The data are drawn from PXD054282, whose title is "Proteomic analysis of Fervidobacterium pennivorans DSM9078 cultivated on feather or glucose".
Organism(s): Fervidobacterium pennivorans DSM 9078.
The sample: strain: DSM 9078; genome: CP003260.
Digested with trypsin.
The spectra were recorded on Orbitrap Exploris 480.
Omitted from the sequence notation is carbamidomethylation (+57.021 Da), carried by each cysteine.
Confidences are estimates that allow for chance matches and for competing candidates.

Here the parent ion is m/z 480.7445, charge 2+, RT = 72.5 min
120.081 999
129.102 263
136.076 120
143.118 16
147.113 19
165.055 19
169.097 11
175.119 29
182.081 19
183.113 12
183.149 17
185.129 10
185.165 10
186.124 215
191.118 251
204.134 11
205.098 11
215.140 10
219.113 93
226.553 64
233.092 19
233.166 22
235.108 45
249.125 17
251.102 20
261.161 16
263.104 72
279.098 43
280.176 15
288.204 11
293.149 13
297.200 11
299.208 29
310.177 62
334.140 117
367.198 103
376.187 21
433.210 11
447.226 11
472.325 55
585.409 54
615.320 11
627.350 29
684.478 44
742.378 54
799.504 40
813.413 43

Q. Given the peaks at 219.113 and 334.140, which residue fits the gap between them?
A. A difference of 115.027 is observed; it matches aspartate (D), residue mass 115.027.

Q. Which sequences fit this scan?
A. FADFLGKY
Certainty: 99%

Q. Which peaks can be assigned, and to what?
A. y1 182.081, y2 310.177, y3 367.198, y5 627.350, y6 742.378, y7 813.413, b2 219.113, b3 334.140, y2-NH3 293.149, a2 191.118, internal GK 186.124, internal FL-CO 233.166, internal DF-CO 235.108, internal FL 261.161, internal DF 263.104, internal LGK 299.208, internal DFL 376.187, internal DFLG 433.210, internal ADFL 447.226, immonium F 120.081, immonium Y 136.076

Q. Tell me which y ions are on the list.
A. y1, y2, y3, y5, y6 and y7.

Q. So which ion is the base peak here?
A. The identity of the m/z 120.081 peak is immonium F: the immonium ion of phenylalanine.